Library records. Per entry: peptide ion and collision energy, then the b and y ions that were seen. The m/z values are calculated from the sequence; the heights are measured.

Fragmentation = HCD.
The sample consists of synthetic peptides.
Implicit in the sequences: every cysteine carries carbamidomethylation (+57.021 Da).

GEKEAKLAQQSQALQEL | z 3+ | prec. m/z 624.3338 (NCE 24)
{132.102, 27.0} y1
{187.071, 1.0} b2
{261.145, 26.0} y2
{315.166, 1.0} b3
{389.203, 13.0} y3
{444.209, 2.0} b4
{502.287, 3.0} y4
{515.246, 6.0} b5
{542.293, 3.0} b10²⁺
{585.809, 3.0} b11²⁺
{643.341, 3.0} b6
{649.839, 19.0} b12²⁺
{685.357, 100.0} b13²⁺
{741.899, 68.0} b14²⁺
{756.425, 3.0} b7
{788.415, 2.0} y7
{805.928, 62.0} b15²⁺
{827.462, 3.0} b8
{870.450, 27.0} b16²⁺
{955.521, 2.0} b9
{1083.579, 2.0} b10
{1170.611, 1.0} b11

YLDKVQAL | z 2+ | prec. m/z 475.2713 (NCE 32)
{132.102, 67.0} y1
{203.139, 28.0} y2
{277.155, 28.0} b2
{331.198, 21.0} y3
{392.182, 9.0} b3
{430.266, 10.0} y4
{520.277, 9.0} b4
{558.361, 10.0} y5
{619.345, 21.0} b5
{673.388, 100.0} y6
{747.404, 18.0} b6
{786.472, 36.0} y7
{818.441, 10.0} b7

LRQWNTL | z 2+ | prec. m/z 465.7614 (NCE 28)
{132.102, 33.3} y1
{233.150, 36.7} y2
{270.192, 13.3} b2
{349.690, 13.3} b5²⁺
{398.251, 13.3} b3
{400.214, 40.0} b6²⁺
{584.330, 43.3} b4
{698.373, 100.0} b5
{799.421, 40.0} b6
{817.432, 6.7} y6

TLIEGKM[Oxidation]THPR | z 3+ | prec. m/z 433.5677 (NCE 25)
{215.139, 24.0} b2
{272.172, 7.0} y2
{328.223, 2.0} b3
{393.208, 2.0} y6²⁺
{409.231, 2.0} y3
{421.719, 19.0} y7²⁺
{445.736, 1.0} b8²⁺
{486.240, 26.0} y8²⁺
{510.278, 2.0} y4
{542.782, 100.0} y9²⁺
{599.324, 6.0} y10²⁺
{657.314, 3.0} y5
{842.430, 3.0} y7

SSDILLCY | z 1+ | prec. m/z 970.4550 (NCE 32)
{175.071, 1.0} b2
{182.081, 1.0} y1
{290.098, 76.0} b3
{342.112, 54.0} y2
{403.182, 100.0} b4
{455.196, 9.0} y3
{516.266, 76.0} b5
{568.280, 3.0} y4
{629.350, 12.0} b6
{789.381, 4.0} b7

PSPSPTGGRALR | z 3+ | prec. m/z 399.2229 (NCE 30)
{175.119, 7.0} y1
{185.092, 20.0} b2
{315.196, 1.0} y6²⁺
{365.720, 1.0} y7²⁺
{414.246, 43.0} y8²⁺
{457.762, 28.0} y9²⁺
{506.288, 100.0} y10²⁺
{549.804, 49.0} y11²⁺
{827.485, 3.0} y8
{914.517, 2.0} y9

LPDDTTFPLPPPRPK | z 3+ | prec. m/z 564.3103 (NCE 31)
{147.113, 2.0} y1
{211.144, 3.0} b2
{244.166, 3.0} y2
{249.163, 5.0} y4²⁺
{297.690, 12.0} y5²⁺
{346.216, 53.0} y6²⁺
{497.319, 12.0} y4
{542.246, 2.0} b5
{594.372, 33.0} y5
{643.293, 7.0} b6
{691.425, 100.0} y6
{789.420, 1.0} y14²⁺
{790.362, 47.0} b7
{804.509, 2.0} y7
{887.415, 2.0} b8
{901.562, 5.0} y8
{1000.499, 6.0} b9